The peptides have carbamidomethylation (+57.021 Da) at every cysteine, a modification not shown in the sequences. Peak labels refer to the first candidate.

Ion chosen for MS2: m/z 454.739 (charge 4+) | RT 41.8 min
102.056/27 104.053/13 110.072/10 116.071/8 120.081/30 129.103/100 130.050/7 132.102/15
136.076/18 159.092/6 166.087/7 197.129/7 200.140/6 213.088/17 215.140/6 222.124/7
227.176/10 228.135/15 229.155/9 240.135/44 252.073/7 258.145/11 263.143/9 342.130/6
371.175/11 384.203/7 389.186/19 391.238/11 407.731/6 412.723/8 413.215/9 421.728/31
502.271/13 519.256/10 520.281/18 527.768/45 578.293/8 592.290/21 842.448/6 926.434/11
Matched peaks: 102.056 -> imm(E), 104.053 -> imm(M), 132.102 -> y_1, 263.143 -> y_2, 342.130 -> int. PDE, 371.175 -> int. EKM-18, 389.186 -> int. EKM, 391.238 -> y_3, 412.723 -> b_7-18^2, 413.215 -> b_7-17^2, 421.728 -> b_7^2, 502.271 -> y_4-18, 519.256 -> b_9-17^2, 520.281 -> y_4, 527.768 -> b_9^2, 592.290 -> b_10^2, 842.448 -> b_7
Likeliest peptide: KDQNRLSPDEIEKMI 99%
Intensity explained: 43% | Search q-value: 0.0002 | Residues the ladder does not order: K1-S7, P8-D9

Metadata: Taxon: Macrostomum lignano. The sample: strain: DV1; material: tail tissue; extract: deglycosylated. The proteins underwent Lys-N digestion. Measured on Q Exactive (HCD).